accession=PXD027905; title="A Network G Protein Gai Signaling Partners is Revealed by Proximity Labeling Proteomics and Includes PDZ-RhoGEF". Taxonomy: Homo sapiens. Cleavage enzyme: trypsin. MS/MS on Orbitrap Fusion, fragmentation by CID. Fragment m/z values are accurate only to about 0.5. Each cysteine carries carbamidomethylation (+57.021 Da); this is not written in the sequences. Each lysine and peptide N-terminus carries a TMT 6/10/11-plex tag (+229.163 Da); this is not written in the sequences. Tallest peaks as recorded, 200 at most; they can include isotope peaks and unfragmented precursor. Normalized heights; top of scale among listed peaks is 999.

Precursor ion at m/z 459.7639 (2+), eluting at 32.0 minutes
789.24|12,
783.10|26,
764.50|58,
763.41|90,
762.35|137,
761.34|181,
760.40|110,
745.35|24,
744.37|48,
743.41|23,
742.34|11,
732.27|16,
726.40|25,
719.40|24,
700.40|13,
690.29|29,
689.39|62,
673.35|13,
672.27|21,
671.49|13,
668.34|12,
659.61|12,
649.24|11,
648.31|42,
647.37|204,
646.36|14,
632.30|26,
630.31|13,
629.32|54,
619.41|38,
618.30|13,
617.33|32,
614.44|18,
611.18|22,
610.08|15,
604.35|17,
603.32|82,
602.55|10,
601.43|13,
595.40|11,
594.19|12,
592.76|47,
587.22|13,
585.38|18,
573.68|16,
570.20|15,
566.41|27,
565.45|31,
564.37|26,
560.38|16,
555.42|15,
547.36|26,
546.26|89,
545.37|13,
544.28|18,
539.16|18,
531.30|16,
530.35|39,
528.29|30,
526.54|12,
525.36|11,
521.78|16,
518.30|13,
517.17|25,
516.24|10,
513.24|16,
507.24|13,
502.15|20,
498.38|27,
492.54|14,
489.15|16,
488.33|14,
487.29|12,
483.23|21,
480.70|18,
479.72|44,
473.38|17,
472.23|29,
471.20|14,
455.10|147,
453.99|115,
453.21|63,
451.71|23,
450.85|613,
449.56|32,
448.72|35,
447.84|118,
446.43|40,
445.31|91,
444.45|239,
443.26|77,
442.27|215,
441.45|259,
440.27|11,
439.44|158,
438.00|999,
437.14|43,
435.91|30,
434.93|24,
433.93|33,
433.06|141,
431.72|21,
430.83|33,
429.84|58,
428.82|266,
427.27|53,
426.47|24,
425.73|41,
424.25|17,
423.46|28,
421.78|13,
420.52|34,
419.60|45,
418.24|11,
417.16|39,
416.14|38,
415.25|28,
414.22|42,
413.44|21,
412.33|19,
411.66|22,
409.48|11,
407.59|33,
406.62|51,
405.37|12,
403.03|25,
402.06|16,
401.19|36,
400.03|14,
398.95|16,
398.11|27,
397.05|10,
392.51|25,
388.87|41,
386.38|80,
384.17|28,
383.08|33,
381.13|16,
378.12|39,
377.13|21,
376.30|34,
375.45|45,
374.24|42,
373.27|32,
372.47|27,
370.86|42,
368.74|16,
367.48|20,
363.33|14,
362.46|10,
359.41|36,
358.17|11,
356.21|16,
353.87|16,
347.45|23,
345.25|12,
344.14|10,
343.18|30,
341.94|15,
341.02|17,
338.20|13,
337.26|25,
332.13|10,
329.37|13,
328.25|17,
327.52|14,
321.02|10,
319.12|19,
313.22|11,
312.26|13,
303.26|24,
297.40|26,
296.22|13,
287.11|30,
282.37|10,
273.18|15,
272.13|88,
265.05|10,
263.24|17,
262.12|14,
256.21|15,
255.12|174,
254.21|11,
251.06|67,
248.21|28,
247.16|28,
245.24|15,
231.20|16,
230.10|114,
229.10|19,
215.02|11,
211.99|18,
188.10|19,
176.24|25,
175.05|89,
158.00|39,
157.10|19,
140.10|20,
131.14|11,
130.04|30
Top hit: GSATTPR (confidence 95%)
Mods: only the fixed ones
Elemental formula: C35[13C]4H68N11[15N]O13
Monoisotopic mass: 917.5133 Da
Precursor mass error: -0.1 ppm
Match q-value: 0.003
From protein: Transcriptional repressor p66-alpha (GATAD2A, Q86YP4)
Taxon: Homo sapiens
Residues the ladder does not order: A3-T4
Peaks accounted for: 450.85 precursor-18(2+), 647.37 b5, 255.12 y2-17, 175.05 y1, 546.26 b4, 272.13 y2, 629.32 b5-18, 427.27 b3-18, 744.37 b6, 374.24 b2, 648.31 b5 iso1, 373.27 y3, 287.11 b1, 547.36 b4 iso1, 632.30 y6, 726.40 b6-18, 745.35 b6 iso1, 630.31 b5-18 iso1